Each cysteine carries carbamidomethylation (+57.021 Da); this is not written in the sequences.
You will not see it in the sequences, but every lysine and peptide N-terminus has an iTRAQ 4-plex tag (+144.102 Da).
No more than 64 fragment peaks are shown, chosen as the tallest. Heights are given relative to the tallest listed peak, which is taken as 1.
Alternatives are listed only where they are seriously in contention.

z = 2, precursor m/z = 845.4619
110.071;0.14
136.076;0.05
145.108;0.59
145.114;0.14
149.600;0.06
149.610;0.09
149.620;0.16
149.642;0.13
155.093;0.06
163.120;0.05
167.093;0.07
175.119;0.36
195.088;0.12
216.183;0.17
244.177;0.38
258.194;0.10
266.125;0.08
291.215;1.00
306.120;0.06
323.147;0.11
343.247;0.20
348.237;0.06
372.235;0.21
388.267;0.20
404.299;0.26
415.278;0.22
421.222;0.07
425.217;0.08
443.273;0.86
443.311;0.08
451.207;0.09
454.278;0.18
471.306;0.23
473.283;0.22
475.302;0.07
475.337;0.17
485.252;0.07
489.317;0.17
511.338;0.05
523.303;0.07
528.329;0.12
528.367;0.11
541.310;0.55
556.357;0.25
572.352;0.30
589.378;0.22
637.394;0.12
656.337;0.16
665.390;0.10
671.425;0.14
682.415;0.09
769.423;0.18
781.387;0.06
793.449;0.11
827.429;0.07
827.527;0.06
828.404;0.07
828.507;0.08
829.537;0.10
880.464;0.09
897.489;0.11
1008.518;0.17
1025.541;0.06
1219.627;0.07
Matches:
1. VVQGHQQLDSYK: firm
Modified residues: only the fixed ones; Elemental formula: C69[13C]6H120N20[15N]2O22; Theoretical neutral mass: 1688.9090 Da; Error: +0.2 ppm; Protein: Ubiquitin-like modifier-activating enzyme 1 (Uba1, Q02053); Species: Mus musculus; Measured neutral mass: 1688.909 Da
Peak annotations: y1 at 291.215, cleaved tag at 145.108, y3 at 541.310, b1 at 244.177, b3 at 471.306, b2 at 343.247, y2 at 454.278, y5 at 769.423, a1 at 216.183, y7-NH3 at 1008.518, y4 at 656.337, immonium H at 110.071, b4 at 528.329, a5 at 637.394, int QGH at 323.147, b6 at 793.449, y6 at 897.489, b5 at 665.390, y6-NH3 at 880.464, int QGHQ at 451.207, a3 at 443.311, y9 at 1219.627, y3-H2O at 523.303, y7 at 1025.541, immonium Y at 136.076

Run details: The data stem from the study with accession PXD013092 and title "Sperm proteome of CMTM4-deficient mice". This one is from Mus musculus. Conditions of this sample: material: sperm; itraq mix: Cmtm4 knockout and wild type. The proteins underwent trypsin digestion. The spectra were recorded on Q Exactive.